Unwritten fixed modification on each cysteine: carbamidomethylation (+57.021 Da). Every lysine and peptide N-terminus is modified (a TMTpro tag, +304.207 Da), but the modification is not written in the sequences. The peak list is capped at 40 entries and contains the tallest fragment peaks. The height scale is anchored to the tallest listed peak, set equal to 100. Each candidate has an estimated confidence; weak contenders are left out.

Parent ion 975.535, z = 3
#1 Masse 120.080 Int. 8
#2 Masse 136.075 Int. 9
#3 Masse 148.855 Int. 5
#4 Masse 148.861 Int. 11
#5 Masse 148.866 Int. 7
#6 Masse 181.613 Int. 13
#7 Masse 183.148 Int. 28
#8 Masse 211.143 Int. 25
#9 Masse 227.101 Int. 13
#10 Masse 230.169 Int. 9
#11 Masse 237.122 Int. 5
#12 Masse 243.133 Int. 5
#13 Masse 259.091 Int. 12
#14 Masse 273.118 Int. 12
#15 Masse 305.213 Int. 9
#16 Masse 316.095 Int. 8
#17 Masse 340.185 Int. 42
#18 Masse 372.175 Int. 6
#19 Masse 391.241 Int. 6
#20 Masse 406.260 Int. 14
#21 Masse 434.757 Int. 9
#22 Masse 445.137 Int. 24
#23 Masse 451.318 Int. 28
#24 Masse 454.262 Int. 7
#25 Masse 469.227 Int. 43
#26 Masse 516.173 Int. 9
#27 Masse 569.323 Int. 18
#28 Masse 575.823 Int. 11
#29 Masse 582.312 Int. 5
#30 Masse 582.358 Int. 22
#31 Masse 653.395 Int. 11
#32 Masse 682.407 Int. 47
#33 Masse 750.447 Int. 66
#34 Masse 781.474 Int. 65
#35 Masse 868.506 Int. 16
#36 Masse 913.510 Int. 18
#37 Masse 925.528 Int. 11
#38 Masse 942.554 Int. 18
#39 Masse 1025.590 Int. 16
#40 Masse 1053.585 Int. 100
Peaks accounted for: 451.318 (y1), 582.358 (y2), 653.395 (y3), 750.447 (y4), 913.510 (y5), 406.260 (b1), 569.323 (b2), 682.407 (b3), 781.474 (b4), 868.506 (b5), 925.528 (b6), 1053.585 (b7), 1025.590 (a7), 183.148 (internal PL-28), 211.143 (internal PL), 243.133 (internal LE), 259.091 (internal EE), 273.118 (internal SGQ), 340.185 (internal PLE), 372.175 (internal LEE), 469.227 (internal PLEE), 582.312 (internal PLEEI), 136.075 (Imm-Y), 305.213 (tag ion)
What it could be:
1) TYLVSGQPLEEIITYYPAMK (99%)
Modifications: only the fixed ones
Calculated mass: 2923.5902 Da
From protein: Prostaglandin E synthase 2 (PTGES2, Q9H7Z7)
Location: 174-193
Taxon: Homo sapiens
Neutral mass: 2923.583 Da

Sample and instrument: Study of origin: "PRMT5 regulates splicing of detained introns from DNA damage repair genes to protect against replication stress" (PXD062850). In terms of species, the sample is from Homo sapiens. Experimental condition: material: Merkel cell carcinoma cells. Proteins were digested with trypsin. The instrument was Orbitrap Eclipse, and the fragmentation method was HCD.